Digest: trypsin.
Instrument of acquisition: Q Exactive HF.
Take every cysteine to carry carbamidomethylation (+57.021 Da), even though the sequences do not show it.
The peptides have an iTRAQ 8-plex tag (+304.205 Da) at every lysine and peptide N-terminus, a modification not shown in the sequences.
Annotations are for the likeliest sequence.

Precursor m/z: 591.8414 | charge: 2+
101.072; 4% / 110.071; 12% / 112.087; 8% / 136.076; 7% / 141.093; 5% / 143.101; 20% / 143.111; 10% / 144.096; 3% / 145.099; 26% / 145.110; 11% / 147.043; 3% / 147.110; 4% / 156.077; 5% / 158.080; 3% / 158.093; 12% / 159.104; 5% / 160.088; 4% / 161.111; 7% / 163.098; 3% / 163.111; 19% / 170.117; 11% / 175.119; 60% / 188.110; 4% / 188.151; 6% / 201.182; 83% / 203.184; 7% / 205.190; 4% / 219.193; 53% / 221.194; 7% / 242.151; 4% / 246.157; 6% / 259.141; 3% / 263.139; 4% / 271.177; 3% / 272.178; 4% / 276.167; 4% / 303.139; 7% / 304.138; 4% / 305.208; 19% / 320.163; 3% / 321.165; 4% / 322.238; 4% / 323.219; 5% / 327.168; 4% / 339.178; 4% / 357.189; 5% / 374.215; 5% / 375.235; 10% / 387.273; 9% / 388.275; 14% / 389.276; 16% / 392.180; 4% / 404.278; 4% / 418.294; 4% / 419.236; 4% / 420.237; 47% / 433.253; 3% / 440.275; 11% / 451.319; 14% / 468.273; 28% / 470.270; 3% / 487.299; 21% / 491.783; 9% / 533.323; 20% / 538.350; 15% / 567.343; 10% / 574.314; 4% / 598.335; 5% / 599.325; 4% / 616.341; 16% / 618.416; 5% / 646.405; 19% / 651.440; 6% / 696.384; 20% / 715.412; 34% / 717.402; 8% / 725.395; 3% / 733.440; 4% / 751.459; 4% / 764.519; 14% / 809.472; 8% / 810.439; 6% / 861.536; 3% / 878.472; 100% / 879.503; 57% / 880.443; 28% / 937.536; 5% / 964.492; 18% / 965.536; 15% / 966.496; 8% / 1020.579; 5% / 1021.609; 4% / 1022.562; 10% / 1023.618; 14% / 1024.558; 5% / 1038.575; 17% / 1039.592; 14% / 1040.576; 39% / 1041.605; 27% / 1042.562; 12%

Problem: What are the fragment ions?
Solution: 175.119 is y1; 715.412 is y6; 468.273 is b1; 487.299 is y4; 696.384 is b3; 616.341 is y5; 158.093 is y1-NH3; 440.275 is a1; 567.343 is b2; 112.087 is imm. R-NH3; 809.472 is b4; 136.076 is imm. Y; 246.157 is y2; 357.189 is y3-NH3; 937.536 is b5; 598.335 is y5-H2O; 374.215 is y3; 101.072 is imm. Q; 599.325 is y5-NH3; 470.270 is y4-NH3

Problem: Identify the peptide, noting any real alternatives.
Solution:
  YVELQAR, probability 99%

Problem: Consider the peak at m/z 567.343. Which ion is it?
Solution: The peak at m/z 567.343 is assigned to b2, which represents the first 2 residues (YV), charge 1+.

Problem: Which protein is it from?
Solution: Eukaryotic translation initiation factor 3 subunit K (C7M84_020427, A0A3R7MH91), residues 33 to 39 (shared; other genes: 2).